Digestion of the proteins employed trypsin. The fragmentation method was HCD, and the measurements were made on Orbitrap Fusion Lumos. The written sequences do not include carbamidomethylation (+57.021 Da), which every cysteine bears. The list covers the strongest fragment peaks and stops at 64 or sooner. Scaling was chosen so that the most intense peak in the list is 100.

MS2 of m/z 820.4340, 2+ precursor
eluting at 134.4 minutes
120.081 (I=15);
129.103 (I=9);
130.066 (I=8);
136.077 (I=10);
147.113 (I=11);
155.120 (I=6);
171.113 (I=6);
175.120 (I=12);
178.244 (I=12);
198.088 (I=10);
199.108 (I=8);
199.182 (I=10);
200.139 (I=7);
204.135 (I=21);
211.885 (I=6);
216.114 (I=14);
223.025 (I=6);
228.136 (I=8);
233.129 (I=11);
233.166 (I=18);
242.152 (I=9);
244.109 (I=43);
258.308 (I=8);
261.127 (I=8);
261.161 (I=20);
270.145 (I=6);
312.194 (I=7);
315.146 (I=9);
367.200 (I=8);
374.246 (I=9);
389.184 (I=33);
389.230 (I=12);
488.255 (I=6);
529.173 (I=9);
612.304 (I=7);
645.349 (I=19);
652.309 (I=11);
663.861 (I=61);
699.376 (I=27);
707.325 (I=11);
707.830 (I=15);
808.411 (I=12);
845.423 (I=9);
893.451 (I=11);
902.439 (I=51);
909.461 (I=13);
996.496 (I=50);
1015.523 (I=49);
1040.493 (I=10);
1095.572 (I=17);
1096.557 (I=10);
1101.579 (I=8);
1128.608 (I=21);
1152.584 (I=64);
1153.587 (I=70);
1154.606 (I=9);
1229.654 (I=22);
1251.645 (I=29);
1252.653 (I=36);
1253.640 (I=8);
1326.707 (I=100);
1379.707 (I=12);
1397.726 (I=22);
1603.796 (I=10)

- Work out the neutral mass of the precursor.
  Take the m/z, subtract 1.00728, multiply what remains by 2, and you get 1638.853 Da.

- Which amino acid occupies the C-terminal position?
  Arginine (R).

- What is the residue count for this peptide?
  15 amino acid residues.

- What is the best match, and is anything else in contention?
  FLQVGVSTYGGGIWR, very strong

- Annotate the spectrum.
  F immonium = 120.081; Y immonium = 136.077; y1 = 175.120; int GGI = 228.136; a2 = 233.166; b2 = 261.161; y6 = 645.349; y7 = 808.411; y8 = 909.461; y9 = 996.496; y10 = 1095.572; y11 = 1152.584; y11 iso1 = 1153.587; y12 = 1251.645; y12 iso1 = 1252.653; y13 = 1379.707